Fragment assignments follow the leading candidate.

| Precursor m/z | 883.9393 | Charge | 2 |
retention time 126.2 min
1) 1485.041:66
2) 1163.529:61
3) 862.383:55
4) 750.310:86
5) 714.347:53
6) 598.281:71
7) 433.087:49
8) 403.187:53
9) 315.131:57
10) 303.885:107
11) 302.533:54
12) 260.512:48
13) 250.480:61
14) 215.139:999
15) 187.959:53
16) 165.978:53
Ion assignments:
215.139 → y2 +PV
315.131 → b3 +AQD
598.281 → b6 +PSV
862.383 → b8 +TY
1163.529 → b11 +LMG
Peptide matches: {"AQDPSVTYLMGLFEPV": "90%"}
Modified residues: none
Elemental formula: C81H123N17O25S
Error: +2.5 ppm
Bonds covered: 5 of 15
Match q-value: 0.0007
Cleavage: one end was not made by the enzyme
Order taken from the database: A1-D3, P4-V6, T7-Y8, L9-G11, L12-E14, P15-V16

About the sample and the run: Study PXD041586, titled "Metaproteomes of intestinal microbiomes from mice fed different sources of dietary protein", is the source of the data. The sample: strain: C57BL/6J; material: feces; treatment: 20% casein protein diet. The digesting enzyme was trypsin. Setup: Q Exactive HF, HCD.